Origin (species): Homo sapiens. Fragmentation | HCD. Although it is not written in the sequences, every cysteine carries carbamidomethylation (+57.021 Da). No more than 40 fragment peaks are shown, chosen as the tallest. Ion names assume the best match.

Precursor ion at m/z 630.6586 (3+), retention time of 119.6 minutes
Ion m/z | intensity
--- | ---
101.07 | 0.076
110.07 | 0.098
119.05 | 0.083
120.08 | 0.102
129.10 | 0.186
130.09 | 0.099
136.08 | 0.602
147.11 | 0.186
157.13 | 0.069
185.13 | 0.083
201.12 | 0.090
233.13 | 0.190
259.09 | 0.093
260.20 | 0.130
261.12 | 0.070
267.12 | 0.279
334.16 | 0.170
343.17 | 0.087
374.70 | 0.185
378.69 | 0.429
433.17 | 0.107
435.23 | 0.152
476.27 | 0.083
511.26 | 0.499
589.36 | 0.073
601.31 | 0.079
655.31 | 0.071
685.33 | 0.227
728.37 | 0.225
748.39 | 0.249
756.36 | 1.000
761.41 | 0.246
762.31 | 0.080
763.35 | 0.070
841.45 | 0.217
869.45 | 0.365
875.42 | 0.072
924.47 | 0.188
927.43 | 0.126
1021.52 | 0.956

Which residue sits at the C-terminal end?
Lysine, written K.

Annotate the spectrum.
imm(Q) 101.07, y1-H2O 129.10, y1-NH3 130.09, imm(Y) 136.08, y1 147.11, AL-CO internal 157.13, AL internal 185.13, IS internal 201.12, PY-CO internal 233.13, y2 260.20, PY internal 261.12, b6-H2O++ 334.16, b6++ 343.17, b7++ 378.69, PYGD internal 433.17, b8++ 435.23, y4 476.27, y9++ 511.26, y5 589.36, b6 685.33, a7 728.37, b7 756.36, y7 761.41, a8 841.45, b8 869.45, y8 924.47, y9 1021.52

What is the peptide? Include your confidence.
- SRPESQALPYGDISELK [0.99]